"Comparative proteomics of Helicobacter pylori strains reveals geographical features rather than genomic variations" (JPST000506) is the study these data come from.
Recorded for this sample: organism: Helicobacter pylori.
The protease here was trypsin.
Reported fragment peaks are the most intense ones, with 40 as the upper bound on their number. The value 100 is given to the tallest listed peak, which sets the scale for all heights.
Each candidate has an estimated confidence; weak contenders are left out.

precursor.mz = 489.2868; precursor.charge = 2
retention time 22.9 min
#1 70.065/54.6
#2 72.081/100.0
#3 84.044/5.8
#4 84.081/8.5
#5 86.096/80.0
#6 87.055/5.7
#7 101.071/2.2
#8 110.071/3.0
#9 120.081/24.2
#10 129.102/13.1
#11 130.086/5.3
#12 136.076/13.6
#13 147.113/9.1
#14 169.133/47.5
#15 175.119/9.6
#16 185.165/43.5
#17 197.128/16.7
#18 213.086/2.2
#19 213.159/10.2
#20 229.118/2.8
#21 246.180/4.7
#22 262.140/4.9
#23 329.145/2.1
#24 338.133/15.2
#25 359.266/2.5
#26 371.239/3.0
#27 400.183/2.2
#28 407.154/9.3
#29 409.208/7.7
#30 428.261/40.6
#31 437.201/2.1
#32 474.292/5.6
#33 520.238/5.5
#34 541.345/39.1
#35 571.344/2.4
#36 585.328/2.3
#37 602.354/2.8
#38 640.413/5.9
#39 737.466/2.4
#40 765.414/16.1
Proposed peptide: VLYQDLVK
Est. probability: 99%
Mods: none
Chemical formula: C46H76N10O13
Calculated mass: 976.5593 Da
Error: -0.3 ppm
Share of listed intensity explained: 54%
Bonds covered: 6 of 7
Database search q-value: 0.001
Protein match: 2,3-bisphosphoglycerate-independent phosphoglycerate mutase (gpmI, P56196)
Position in protein: 73-80
Precursor neutral mass: 976.559 Da
Stretches of unproven order: V1-L2
Peaks accounted for:
  147.113 y1
  246.180 y2
  359.266 y3
  474.292 y4
  602.354 y5
  765.414 y6
  213.159 b2
  129.102 y1-H2O
  130.086 y1-NH3
  585.328 y5-NH3
  185.165 a2
  229.118 int. DL
  407.154 int. YQD
  520.238 int. LYQD
  72.081 imm(V)
  84.044 imm(Q-NH3)
  84.081 imm(K-NH3)
  86.096 imm(L/I)
  101.071 imm(Q)
  136.076 imm(Y)